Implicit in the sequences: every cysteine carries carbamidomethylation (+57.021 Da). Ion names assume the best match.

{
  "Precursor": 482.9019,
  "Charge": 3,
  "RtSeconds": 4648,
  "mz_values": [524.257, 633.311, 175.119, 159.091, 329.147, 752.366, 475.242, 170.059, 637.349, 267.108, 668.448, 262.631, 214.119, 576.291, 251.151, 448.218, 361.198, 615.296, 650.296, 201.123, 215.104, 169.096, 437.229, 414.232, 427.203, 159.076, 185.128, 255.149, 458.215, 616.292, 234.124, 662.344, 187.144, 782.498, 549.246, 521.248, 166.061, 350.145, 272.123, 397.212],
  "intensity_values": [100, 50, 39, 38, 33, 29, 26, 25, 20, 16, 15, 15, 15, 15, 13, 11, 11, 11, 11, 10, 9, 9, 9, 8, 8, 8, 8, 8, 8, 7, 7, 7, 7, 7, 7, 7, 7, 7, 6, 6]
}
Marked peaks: 175.12 -> y_1 +R, 361.20 -> y_2 +W, 475.24 -> y_3 +N, 576.29 -> y_4 +T, 633.31 -> y_5 +G, 437.23 -> b_3 +WLH, 458.22 -> y_3-17, 615.30 -> y_5-18, 427.20 -> b_7-18^2, 159.09 -> W immonium
Peptide call: WLHETFGTNWR
Conf.: almost certain, 99%
Modifications: none | Formula: C68H91N19O17 | Explained intensity: 33% | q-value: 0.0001 | Precursor neutral mass: 1445.684 Da | Order not fixed by the main ion series: W1-H3, E4-F6

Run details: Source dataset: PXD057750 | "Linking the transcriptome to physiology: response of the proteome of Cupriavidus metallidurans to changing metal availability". Species of origin: Cupriavidus metallidurans CH34. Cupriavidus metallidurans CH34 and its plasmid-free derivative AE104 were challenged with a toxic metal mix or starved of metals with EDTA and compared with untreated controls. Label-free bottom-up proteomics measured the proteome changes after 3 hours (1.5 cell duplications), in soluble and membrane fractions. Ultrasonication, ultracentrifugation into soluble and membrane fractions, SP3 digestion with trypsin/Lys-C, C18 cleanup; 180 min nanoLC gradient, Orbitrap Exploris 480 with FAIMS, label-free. Sample details: medium: Tris-buffered mineral salt medium with sodium gluconate. The peptides result from digestion with trypsin. Fragmentation by HCD; spectra measured on Orbitrap Exploris 480.